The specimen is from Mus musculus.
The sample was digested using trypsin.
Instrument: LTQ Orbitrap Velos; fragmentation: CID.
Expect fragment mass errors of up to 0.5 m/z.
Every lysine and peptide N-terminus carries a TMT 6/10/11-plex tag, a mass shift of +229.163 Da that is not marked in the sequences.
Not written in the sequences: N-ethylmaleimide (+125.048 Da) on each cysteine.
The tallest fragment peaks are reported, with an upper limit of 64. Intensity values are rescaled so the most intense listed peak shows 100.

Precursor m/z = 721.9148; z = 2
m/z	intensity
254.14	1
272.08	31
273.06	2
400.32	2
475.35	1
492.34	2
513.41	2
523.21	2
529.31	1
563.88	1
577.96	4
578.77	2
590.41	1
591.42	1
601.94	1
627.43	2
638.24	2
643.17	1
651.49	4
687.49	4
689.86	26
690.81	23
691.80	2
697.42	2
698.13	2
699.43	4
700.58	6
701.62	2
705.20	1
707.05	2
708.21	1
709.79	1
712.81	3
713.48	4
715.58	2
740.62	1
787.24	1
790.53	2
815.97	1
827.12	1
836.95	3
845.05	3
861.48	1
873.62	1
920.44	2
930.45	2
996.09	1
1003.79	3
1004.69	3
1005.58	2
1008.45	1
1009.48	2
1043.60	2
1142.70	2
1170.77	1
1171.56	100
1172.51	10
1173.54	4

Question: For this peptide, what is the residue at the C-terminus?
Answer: Arginine (R).

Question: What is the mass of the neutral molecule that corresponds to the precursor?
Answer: 1441.815 Da, where the mass equals 2 times (m/z − 1.00728).

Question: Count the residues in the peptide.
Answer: Number of residues: 12.

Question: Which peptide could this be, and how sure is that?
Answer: AVLGGLSQTDPR (99%)

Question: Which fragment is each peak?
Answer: 272.08 y2+; 930.45 y9+; 1171.56 b10+; 712.81 prec-H2O++; 1172.51 b10+ isotope

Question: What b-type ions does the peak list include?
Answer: b10.

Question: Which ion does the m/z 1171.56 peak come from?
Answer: Ion: b10+. m/z: 1171.56. Corresponds to the first 10 residues (AVLGGLSQTD), charge 1+.

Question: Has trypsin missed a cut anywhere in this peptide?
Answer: There are none.